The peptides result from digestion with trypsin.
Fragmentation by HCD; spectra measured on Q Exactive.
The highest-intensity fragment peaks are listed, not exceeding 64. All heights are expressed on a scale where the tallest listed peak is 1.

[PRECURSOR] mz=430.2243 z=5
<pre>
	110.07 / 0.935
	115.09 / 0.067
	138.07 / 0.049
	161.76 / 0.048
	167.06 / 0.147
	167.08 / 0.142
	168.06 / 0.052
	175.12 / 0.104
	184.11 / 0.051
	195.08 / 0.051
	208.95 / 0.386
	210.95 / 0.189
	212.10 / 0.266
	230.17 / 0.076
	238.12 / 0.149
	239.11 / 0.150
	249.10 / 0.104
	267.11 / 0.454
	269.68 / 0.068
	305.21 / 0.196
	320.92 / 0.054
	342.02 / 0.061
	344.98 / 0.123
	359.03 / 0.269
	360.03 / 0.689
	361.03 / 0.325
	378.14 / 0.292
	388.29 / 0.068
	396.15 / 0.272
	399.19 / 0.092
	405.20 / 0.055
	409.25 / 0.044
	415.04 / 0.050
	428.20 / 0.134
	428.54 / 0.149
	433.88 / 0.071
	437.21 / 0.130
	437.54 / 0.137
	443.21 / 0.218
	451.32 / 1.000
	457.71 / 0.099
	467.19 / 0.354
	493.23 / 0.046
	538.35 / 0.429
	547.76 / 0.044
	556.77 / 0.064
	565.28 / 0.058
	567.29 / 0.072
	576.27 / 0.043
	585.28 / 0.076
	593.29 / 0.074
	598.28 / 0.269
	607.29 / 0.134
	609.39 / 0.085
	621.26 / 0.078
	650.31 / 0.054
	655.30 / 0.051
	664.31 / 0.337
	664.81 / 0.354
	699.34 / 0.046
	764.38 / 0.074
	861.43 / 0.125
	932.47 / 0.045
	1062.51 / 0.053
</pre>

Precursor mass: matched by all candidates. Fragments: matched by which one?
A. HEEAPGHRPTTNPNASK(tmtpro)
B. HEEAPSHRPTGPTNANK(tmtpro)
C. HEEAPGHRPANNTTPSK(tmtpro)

A. The number of matched b and y ions is 14 for A, 5 for B and 9 for C.

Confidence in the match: near certain, 99%
Annotation: 451.32 is y1, 538.35 is y2, 269.68 is y2++, 609.39 is y3, 267.11 is b2, 396.15 is b3, 467.19 is b4, 621.26 is b6, 457.71 is b8++, 556.77 is b10++, 607.29 is b11++, 405.20 is b11+++, 664.31 is b12++, 443.21 is b12+++, 249.10 is b2-H2O, 378.14 is b3-H2O, 547.76 is b10-H2O++, 598.28 is b11-H2O++, 655.30 is b12-H2O++, 239.11 is a2, 184.11 is internal-NP-CO, 212.10 is internal-NP, 110.07 is H immonium, 305.21 is intact tag, 664.81 is b12++ M+1